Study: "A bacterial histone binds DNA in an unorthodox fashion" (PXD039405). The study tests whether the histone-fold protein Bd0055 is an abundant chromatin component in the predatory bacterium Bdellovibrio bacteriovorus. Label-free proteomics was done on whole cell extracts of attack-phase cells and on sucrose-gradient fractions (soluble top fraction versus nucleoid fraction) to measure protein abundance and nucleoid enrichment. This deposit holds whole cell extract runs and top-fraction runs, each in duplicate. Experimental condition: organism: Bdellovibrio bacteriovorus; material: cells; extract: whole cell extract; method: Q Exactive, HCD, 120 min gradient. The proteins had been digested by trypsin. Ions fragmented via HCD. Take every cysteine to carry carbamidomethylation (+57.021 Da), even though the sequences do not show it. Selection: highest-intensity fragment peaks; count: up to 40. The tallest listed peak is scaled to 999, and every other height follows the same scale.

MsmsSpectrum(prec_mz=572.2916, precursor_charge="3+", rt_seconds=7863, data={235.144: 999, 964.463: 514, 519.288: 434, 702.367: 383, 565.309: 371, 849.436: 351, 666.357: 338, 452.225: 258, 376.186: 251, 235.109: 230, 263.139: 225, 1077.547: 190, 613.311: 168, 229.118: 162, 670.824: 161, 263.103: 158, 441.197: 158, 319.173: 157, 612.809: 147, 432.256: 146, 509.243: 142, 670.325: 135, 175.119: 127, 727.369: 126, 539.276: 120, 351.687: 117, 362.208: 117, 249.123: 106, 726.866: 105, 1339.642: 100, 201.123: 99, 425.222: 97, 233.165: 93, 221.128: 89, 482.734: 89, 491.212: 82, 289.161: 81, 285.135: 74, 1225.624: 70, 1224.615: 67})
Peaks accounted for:
mz,ion
175.12,y1
201.12,int. ID-CO
229.12,int. ID
235.11,int. DF-CO
235.14,a2
263.10,int. DF
263.14,b2
285.14,int. FH
289.16,y2
351.69,y5²⁺
376.19,int. IDF
425.22,y6²⁺
452.23,y3
482.73,y7²⁺
491.21,int. DFLD
539.28,y8²⁺
565.31,y4
612.81,y9²⁺
613.31,y9²⁺ 13C
670.33,y10²⁺
670.82,y10²⁺ 13C
702.37,y5
726.87,y11²⁺
727.37,y11²⁺ 13C
849.44,y6
964.46,y7
1077.55,y8
1224.62,y9
1225.62,y9 13C
1339.64,y10
Candidate sequences:
* YVIDFLDFHIYNR - tentative
* YVIDFLDFHLYNR - tentative
These differ only by I and L, which have the same mass.
Precursor neutral mass: 1713.853 Da